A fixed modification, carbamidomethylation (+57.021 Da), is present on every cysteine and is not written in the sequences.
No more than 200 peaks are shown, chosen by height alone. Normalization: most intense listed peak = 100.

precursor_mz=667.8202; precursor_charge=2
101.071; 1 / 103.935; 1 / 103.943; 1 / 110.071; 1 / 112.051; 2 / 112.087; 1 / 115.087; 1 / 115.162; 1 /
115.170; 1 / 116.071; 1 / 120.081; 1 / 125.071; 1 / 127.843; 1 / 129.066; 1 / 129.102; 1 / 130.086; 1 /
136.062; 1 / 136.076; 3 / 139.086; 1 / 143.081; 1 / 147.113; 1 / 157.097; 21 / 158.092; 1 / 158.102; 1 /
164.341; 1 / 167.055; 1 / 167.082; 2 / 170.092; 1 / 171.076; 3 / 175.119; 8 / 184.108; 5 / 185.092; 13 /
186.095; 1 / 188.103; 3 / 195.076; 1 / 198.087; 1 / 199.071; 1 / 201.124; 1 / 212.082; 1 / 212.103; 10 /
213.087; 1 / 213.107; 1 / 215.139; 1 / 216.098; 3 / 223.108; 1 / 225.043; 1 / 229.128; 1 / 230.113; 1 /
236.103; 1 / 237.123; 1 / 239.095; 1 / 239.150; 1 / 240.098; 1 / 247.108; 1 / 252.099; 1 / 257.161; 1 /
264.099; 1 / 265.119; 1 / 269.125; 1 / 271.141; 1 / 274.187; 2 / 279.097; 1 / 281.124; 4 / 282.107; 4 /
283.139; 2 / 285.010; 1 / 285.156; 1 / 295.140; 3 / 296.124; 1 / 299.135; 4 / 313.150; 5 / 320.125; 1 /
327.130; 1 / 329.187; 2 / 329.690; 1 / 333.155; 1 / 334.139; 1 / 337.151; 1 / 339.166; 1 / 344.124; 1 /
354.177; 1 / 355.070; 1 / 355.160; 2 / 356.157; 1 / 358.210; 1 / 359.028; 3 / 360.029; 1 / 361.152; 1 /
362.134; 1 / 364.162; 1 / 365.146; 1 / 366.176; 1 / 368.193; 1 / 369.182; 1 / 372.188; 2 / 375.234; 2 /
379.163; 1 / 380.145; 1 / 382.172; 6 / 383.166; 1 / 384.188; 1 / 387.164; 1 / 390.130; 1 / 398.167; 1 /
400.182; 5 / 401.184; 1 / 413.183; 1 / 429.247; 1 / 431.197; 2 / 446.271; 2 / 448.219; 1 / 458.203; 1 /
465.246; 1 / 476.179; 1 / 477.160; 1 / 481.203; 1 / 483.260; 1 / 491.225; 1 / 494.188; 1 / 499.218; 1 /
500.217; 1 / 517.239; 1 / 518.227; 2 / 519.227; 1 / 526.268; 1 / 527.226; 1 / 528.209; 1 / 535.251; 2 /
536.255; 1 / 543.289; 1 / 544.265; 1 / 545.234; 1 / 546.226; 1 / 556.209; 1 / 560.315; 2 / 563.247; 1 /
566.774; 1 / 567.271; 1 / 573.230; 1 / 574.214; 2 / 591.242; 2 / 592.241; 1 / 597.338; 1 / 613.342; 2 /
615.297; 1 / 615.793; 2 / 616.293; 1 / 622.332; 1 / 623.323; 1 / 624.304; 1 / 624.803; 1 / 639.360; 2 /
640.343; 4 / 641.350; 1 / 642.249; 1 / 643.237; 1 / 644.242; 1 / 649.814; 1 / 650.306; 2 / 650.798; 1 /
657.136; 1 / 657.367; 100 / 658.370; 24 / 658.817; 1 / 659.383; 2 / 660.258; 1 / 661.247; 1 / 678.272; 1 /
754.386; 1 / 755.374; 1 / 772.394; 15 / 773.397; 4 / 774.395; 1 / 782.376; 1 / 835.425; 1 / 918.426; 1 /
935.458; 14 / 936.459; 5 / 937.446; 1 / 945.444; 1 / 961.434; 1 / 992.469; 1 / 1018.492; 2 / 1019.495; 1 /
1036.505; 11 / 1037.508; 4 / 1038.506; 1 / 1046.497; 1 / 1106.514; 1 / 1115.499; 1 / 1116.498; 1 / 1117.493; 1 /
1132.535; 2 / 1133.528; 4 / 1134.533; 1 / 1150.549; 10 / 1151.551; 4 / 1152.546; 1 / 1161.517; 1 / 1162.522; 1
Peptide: SPNTYDPNATVR
How sure: high
Modifications: none | Formula: C56H87N17O21 | Calculated mass: 1333.6262 Da | Precursor mass error: -0.3 ppm | Intensity explained: 81% | Bonds covered: 11 of 11 | Measured neutral mass: 1333.626 Da | Stretches of unproven order: none
Annotation: 112.087 -> imm R-NH3, 136.076 -> imm Y, 157.097 -> a2, 158.092 -> y1-NH3, 158.102 -> a2 M+1, 167.082 -> b2-H2O, 175.119 -> y1, 184.108 -> internal-PN-CO, 185.092 -> b2, 186.095 -> b2 M+1, 188.103 -> internal-NT-CO, 198.087 -> internal-NT-H2O, 201.124 -> internal-TV, 212.103 -> internal-PN, 213.087 -> internal-DP, 213.107 -> internal-PN M+1, 216.098 -> internal-NT, 237.123 -> internal-TY-CO, 247.108 -> internal-TY-H2O, 257.161 -> y2-NH3, 265.119 -> internal-TY, 271.141 -> a3, 274.187 -> y2, 279.097 -> internal-YD, 281.124 -> b3-H2O, 282.107 -> b3-NH3, 283.139 -> internal-PNA, 295.140 -> internal-PNT-H2O, 299.135 -> b3, 313.150 -> internal-PNT, 327.130 -> internal-DPN, 329.187 -> y6++, 329.690 -> y6++ M+1, 358.210 -> y3-NH3, 361.152 -> internal-NTY-H2O, 362.134 -> internal-TYD-H2O, 372.188 -> a4, 375.234 -> y3, 379.163 -> internal-NTY, 380.145 -> internal-TYD, 382.172 -> b4-H2O, 384.188 -> internal-PNAT, 398.167 -> internal-DPNA, 400.182 -> b4, 401.184 -> b4 M+1, 429.247 -> y4-NH3, 446.271 -> y4, 483.260 -> internal-PNATV, 494.188 -> internal-NTYD, 535.251 -> a5, 536.255 -> a5 M+1, 543.289 -> y5-NH3, 545.234 -> b5-H2O, 560.315 -> y5, 563.247 -> b5, 566.774 -> y10-H2O++, 567.271 -> y10-H2O++ M+1, 591.242 -> internal-PNTYD, 592.241 -> internal-PNTYD M+1, 615.297 -> y11-H2O++, 615.793 -> y11-NH3++, 616.293 -> y11-NH3++ M+1, 624.304 -> y11++, 624.803 -> y11++ M+1, 639.360 -> y6-H2O, 640.343 -> y6-NH3, 641.350 -> y6-NH3 M+1, 657.367 -> y6, 658.370 -> y6 M+1, 658.817 -> prec-H2O++, 660.258 -> b6-H2O, 661.247 -> b6-NH3, 678.272 -> b6, 754.386 -> y7-H2O, 755.374 -> y7-NH3, 772.394 -> y7, 773.397 -> y7 M+1, 774.395 -> y7 M+2, 918.426 -> y8-NH3, 935.458 -> y8, 936.459 -> y8 M+1, 1018.492 -> y9-H2O, 1019.495 -> y9-H2O M+1, 1036.505 -> y9, 1037.508 -> y9 M+1, 1038.506 -> y9 M+2, 1132.535 -> y10-H2O, 1133.528 -> y10-NH3, 1134.533 -> y10-NH3 M+1, 1150.549 -> y10, 1151.551 -> y10 M+1, 1152.546 -> y10 M+2

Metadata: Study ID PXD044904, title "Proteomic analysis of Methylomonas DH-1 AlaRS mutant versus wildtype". The biological material was derived from Methylomonas sp. Cell lysate proteins (100 µg) in TEAB reduced with DTT, alkylated with IAA, trypsin-digested, desalted on Oasis HLB; nanoLC on PepMap C18 50 cm, 130 min gradient; Q Exactive Plus positive mode, data-dependent top 12. Sample details: strain: DH-1; material: cells; medium: nitrate mineral salts medium with 20% methane. The proteins had been digested by trypsin. Spectra from Q Exactive Plus, fragmentation method HCD.